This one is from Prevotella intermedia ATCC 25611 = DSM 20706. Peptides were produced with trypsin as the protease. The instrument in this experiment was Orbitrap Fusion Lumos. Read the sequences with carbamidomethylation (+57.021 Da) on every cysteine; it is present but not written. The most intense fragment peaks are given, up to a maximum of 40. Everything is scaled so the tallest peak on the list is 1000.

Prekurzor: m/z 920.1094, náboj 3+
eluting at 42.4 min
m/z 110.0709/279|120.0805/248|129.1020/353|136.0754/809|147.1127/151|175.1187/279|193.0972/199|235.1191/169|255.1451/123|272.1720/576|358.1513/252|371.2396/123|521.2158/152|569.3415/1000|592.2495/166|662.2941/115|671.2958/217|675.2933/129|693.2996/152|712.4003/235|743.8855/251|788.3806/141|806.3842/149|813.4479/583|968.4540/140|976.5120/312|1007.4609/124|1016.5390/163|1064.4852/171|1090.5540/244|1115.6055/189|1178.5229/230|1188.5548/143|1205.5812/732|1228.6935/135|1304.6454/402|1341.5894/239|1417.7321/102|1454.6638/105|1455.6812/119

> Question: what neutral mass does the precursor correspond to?
2757.306 Da, which is the difference m/z − 1.00728 multiplied by 3.

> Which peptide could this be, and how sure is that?
GYHYATLSGGGNYLVDNYTE[+14.0157]PTVPR
Certainty: fairly high

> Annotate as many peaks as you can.
y1 = 175.1187 | y2 = 272.1720 | y3 = 371.2396 | y5 = 569.3415 | y6 = 712.4003 | y7 = 813.4479 | y8 = 976.5120 | y9 = 1090.5540 | y10 = 1205.5812 | y11 = 1304.6454 | y12 = 1417.7321 | b3 = 358.1513 | b4 = 521.2158 | b5 = 592.2495 | b6 = 693.2996 | b7 = 806.3842 | b10 = 1007.4609 | b11 = 1064.4852 | b12 = 1178.5229 | b13 = 1341.5894 | b13²⁺ = 671.2958 | b14 = 1454.6638 | y2-NH3 = 255.1451 | y10-NH3 = 1188.5548 | y18-NH3²⁺ = 968.4540 | b6-H2O = 675.2933 | b7-H2O = 788.3806 | b13-H2O²⁺ = 662.2941 | a2 = 193.0972 | Imm-H = 110.0709 | Imm-Y = 136.0754

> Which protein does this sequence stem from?
S9 family peptidase (CLI71_08980, A0A2A6EE75), residues 427 to 451 (not unique: other genes encoding it, 12).